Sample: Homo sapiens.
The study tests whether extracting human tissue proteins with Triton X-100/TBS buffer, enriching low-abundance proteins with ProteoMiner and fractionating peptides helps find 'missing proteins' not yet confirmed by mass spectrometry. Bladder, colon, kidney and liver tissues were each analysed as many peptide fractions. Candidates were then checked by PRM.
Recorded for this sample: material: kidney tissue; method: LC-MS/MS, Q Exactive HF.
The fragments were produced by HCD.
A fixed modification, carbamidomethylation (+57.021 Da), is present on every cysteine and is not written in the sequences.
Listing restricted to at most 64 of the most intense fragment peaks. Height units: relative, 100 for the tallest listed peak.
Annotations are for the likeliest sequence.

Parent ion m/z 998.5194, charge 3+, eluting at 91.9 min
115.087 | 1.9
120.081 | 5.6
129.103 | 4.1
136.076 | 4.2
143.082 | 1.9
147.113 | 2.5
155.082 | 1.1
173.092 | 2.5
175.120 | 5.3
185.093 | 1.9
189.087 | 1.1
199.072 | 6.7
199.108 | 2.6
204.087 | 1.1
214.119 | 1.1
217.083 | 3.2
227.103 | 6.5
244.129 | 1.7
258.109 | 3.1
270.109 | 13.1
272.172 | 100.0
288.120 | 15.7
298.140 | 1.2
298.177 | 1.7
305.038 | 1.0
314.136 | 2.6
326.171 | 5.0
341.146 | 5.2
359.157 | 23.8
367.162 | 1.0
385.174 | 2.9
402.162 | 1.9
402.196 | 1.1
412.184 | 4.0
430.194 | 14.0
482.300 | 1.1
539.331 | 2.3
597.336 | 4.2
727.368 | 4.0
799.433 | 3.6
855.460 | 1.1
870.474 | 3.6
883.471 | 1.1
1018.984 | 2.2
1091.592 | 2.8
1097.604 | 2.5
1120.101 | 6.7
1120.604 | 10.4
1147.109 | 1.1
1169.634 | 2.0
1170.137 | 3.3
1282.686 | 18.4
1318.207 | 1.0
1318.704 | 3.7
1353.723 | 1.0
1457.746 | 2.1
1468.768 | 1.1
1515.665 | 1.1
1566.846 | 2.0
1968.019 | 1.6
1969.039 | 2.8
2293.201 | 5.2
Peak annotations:
175.120  y1
272.172  y2
597.336  y5
799.433  y7
870.474  y8
1097.604  y10
1091.592  y19++
1120.101  y20++
1169.634  y21++
1282.686  y23++
1318.207  y24++
1353.723  y25++
217.083  b2
288.120  b3
359.157  b4
430.194  b5
1969.039  y17-NH3
199.072  b2-H2O
270.109  b3-H2O
341.146  b4-H2O
412.184  b5-H2O
189.087  a2
402.196  a5
115.087  int. AA-CO
143.082  int. AA
155.082  int. GP
173.092  int. TA
199.108  int. TP
214.119  int. AAA
227.103  int. PE
244.129  int. TAA
298.140  int. APE
326.171  int. PEV
136.076  imm. Y
1120.604  y20++ iso1
1170.137  y21++ iso1
Likeliest peptide: DTAAAPEVGPVLRPLYMDVQATTPLDPR
Estimated confidence: fairly confident
Elemental formula: C132H213N35O42S
Theoretical neutral mass: 2992.5328 Da
Precursor error: +1.2 ppm
Protein match: Cysteine desulfurase (NFS1, Q9Y697)
Protein's organism: Homo sapiens
Measured neutral mass: 2992.536 Da
Residues whose order the peaks leave open: D1-T2, P6-E7, P10-D18, V19-Q20, P24-D26